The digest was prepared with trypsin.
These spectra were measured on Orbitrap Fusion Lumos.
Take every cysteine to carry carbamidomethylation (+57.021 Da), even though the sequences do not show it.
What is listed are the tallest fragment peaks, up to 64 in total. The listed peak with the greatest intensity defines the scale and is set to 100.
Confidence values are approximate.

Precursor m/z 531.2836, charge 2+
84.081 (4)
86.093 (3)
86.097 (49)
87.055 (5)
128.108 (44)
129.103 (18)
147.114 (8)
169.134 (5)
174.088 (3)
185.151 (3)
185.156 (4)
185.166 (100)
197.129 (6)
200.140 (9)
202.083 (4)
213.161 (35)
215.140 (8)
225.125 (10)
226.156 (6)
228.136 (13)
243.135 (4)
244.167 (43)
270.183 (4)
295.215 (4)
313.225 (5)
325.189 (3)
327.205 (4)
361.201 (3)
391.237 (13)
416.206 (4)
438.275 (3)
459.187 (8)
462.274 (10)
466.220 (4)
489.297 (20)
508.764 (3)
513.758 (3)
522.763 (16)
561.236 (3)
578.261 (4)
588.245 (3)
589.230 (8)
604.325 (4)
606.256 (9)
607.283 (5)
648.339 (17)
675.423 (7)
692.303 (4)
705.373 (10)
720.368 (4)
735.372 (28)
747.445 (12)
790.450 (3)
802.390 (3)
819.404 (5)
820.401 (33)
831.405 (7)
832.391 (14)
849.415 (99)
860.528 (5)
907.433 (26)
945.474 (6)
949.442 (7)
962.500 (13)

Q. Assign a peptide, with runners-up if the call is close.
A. VLNSGEAFPK
Confidence in the match: confident, 99%

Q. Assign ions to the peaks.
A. 185.166 a2, 849.415 y8, 86.097 L/I immonium, 244.167 y2, 213.161 b2, 735.372 y7, 129.103 y1-H2O, 648.339 y6, 832.391 y8-NH3, 962.500 y9, 228.136 internal LN, 391.237 y3, 462.274 y4, 200.140 internal LN-CO, 147.114 y1, 831.405 y8-H2O, 945.474 y9-NH3, 226.156 y2-H2O, 87.055 N immonium, 327.205 b3, 202.083 internal NS, 84.081 K-NH3 immonium, 416.206 y8-H2O++, 174.088 internal NS-CO